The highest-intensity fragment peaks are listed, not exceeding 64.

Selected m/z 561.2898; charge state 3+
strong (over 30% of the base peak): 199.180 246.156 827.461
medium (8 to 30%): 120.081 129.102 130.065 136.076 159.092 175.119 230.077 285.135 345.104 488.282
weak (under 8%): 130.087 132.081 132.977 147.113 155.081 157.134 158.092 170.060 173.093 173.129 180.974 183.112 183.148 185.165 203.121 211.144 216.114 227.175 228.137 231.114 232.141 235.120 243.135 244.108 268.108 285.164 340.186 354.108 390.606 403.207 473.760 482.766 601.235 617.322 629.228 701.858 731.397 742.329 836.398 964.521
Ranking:
1) ILDNDFHPLEIEAR (secure, 99%)
Mods: none
Calculated monoisotopic mass: 1680.8471 Da
Matched intensity: 69%
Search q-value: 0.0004
Protein: Hexapeptide repeat of succinyl-transferase family protein (BG04_3421, A0A0B6AMZ2)
Residues: 104-117
Protein's organism: Priestia megaterium
Residues whose order the peaks leave open: D3-F6, P8-L9, I11-E12
Assigned peaks: [(175.119, "y1"), (246.156, "y2"), (488.282, "y4"), (617.322, "y5"), (827.461, "y7"), (964.521, "y8"), (482.766, "y8++"), (227.175, "b2"), (158.092, "y1-NH3"), (473.760, "y8-H2O++"), (199.180, "a2"), (183.148, "int PL-CO"), (211.144, "int PL"), (230.077, "int DN"), (235.120, "int HP"), (243.135, "int LE"), (285.135, "int FH"), (340.186, "int PLE"), (345.104, "int DND"), (120.081, "immonium F")]

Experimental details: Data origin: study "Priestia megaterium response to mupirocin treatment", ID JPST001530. Organism(s): Priestia megaterium NBRC 15308 = ATCC 14581. Conditions of this sample: strain: NBRC 15308 (ATCC 14581). Digest: trypsin. Acquired on Q Exactive.